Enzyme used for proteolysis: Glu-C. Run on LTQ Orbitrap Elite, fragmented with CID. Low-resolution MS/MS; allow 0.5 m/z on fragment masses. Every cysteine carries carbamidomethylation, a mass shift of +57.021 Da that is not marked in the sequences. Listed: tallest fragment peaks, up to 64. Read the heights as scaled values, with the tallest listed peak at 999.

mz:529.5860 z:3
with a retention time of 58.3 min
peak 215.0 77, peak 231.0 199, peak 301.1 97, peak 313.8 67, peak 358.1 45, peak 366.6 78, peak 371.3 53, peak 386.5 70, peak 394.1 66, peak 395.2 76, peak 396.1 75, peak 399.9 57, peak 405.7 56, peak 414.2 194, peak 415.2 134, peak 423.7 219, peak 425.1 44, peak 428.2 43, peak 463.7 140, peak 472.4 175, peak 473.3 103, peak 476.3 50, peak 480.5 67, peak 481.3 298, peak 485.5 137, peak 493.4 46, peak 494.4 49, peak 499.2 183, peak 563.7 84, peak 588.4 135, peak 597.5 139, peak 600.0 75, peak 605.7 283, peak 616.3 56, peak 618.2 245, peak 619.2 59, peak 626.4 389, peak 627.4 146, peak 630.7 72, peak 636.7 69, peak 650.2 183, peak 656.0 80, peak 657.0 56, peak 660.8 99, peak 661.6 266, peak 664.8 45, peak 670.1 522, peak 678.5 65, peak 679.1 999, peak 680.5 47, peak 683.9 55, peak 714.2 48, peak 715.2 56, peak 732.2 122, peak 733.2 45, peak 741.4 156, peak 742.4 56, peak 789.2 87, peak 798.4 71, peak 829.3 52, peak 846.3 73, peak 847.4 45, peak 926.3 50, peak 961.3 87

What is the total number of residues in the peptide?
Peptide length = 15 residues.

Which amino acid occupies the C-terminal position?
D (aspartate).

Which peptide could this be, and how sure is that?
  KGDIIVDGGNSHYPD, firm, 99%

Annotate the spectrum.
y2 at 231.0; b3 at 301.1; y6++ at 366.6; b7++ at 371.3; y3 at 394.1; y7++ at 395.2; b8++ at 399.9; b4 at 414.2; y8++ at 423.7; b9++ at 428.2; y9++ at 481.3; b10++ or b14+++ at 485.5; a5 at 499.2; b12-H2O++ at 588.4; b12++ at 597.5; y5 at 618.2; y5 isotope at 619.2; b6 at 626.4; b6 isotope at 627.4; b13++ at 679.1; y6-H2O at 714.2; y6-NH3 at 715.2; y6 at 732.2; y6 isotope at 733.2; b7 at 741.4; b7 isotope at 742.4; y7 at 789.2; b8 at 798.4; y8-NH3 at 829.3; y8 at 846.3; y8 isotope at 847.4; y9 at 961.3